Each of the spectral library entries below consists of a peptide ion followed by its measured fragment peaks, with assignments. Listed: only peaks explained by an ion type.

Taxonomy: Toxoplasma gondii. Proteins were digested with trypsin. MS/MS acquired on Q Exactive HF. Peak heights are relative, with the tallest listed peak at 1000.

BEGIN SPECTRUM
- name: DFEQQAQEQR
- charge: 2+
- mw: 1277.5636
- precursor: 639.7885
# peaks
102.055=114 "immonium E"
120.080=78 "immonium F"
175.119=169 "y1"
235.107=1000 "a2"
240.098=254 "internal EQ-18"
258.109=114 "internal EQ"
263.102=320 "b2"
303.178=282 "y2"
392.149=107 "b3"
432.222=342 "y3"
435.215=144 "y7-18(2+)"
560.278=237 "y4"
631.320=646 "y5"
742.349=240 "y6-17"
759.370=443 "y6"
870.407=110 "y7-17"
887.434=226 "y7"
1016.474=150 "y8"
END SPECTRUM
Posterior probability: 99%